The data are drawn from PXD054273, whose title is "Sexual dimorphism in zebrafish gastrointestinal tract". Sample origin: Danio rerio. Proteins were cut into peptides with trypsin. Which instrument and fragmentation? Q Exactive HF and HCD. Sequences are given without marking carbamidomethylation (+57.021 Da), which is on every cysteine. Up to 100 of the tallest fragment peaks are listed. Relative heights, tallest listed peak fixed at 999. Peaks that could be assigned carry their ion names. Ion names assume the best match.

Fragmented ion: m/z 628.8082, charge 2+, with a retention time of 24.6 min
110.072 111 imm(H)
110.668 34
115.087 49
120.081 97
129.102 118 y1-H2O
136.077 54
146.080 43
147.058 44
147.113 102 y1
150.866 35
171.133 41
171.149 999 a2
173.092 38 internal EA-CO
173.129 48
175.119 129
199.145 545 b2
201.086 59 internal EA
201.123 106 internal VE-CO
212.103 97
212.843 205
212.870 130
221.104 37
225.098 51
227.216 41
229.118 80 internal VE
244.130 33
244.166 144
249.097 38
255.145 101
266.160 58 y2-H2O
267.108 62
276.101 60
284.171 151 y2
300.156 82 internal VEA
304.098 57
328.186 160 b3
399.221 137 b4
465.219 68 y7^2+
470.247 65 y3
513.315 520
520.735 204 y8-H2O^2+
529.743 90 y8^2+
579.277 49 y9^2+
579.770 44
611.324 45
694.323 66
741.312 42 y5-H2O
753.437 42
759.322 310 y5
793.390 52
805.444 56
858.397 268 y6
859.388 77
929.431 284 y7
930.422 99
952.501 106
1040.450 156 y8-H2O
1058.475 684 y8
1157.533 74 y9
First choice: VVEAVECWHK
ID confidence: very high, 99%
Formula: C56H85N15O16S
Calculated mass: 1255.6019 Da
Error: -0.1 ppm
Explained intensity: 65%
From protein: Agmatinase, mitochondrial (agmat, Q08C97)
Location: 258-267
Species: Danio rerio
Neutral mass: 1255.602 Da